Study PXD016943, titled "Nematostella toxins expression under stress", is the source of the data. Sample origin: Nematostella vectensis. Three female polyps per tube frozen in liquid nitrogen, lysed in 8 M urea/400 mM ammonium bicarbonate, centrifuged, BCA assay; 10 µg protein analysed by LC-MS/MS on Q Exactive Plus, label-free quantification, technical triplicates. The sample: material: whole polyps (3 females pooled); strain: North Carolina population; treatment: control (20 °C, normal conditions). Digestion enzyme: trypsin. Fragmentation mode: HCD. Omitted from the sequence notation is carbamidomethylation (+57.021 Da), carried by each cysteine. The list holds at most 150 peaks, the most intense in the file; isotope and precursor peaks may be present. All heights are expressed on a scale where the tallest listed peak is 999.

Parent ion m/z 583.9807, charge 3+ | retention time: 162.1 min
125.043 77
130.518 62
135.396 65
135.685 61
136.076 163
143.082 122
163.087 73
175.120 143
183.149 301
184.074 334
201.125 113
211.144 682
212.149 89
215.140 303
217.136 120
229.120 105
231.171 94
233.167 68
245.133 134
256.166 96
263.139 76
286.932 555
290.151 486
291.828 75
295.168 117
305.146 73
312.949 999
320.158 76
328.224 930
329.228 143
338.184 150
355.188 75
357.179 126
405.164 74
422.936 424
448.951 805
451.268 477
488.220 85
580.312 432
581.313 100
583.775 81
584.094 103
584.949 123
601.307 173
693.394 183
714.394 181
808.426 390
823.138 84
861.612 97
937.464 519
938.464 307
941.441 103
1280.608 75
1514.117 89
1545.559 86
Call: MLLDQLVEDLELYR
Certainty: 0.99
Modifications: none | Share of listed intensity explained: 30% | Bonds covered: 10 of 13 | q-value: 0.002 | Protein: Tropomyosin (NEMVEDRAFT_v1g210012, A7SC63) | Position in protein: 215-228 | Protein's organism: Nematostella vectensis | Termini: one end was not made by the enzyme | Order taken from the database: M1-L2, L3-Q5
Peak labels: 937.464 is y7 | 451.268 is y3 | 580.312 is y4 | 808.426 is y6 | 938.464 is y7 iso1 | 693.394 is y5 | 714.394 is b6 | 601.307 is b5 | 136.076 is Y immonium | 338.184 is y2 | 175.120 is y1 | 245.133 is b2 | 357.179 is internal LDQ | 217.136 is a2 | 581.313 is y4 iso1